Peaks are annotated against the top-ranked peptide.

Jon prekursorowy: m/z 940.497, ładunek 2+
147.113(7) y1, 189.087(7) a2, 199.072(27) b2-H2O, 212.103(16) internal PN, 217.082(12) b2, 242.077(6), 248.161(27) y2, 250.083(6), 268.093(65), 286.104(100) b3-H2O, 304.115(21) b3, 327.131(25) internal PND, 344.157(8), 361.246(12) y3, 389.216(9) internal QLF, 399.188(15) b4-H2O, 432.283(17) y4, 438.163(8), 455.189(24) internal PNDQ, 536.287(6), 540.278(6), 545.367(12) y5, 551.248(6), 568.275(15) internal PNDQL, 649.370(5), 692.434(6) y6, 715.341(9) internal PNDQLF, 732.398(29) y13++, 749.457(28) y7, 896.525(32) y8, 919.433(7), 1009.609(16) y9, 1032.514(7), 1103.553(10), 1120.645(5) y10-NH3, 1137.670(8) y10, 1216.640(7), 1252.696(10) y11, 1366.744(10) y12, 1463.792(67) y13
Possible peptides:
- DTSLPNDQLFGFLAITK, very high
Matched intensity: 80%
Bond coverage: 15 of 16
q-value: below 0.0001

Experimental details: Digestion was done with trypsin. Fragmented using HCD.